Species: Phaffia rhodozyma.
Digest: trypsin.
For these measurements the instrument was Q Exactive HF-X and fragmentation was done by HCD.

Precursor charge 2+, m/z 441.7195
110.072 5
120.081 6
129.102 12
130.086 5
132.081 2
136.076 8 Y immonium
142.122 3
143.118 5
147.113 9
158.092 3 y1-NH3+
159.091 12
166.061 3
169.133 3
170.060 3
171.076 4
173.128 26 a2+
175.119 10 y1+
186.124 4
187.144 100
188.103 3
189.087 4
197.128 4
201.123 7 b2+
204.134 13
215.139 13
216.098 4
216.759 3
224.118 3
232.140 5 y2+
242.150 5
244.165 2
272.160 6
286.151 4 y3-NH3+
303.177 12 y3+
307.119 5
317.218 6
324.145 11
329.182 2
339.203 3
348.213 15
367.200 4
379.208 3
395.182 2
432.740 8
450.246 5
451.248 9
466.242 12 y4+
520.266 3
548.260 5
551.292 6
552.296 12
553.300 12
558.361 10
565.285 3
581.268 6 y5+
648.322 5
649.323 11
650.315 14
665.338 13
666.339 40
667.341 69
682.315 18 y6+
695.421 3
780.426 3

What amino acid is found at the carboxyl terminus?
Arginine [R].

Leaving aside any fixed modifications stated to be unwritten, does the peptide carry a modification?
No reportable modification.

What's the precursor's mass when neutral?
The calculation (m/z − 1.00728) × 2 returns 881.424 Da.

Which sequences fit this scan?
SLTDYAGR
Reliability: confident, 99%
Further peaks fit a co-eluting peptide: WHAAVIGK (2+, m/z 441.25): y1+ 147.113, y2+ 204.134, y3+ 317.218, b2+ 324.145, b3+ 395.182, y6+ 558.361, b5+ 565.285, y7+ 695.421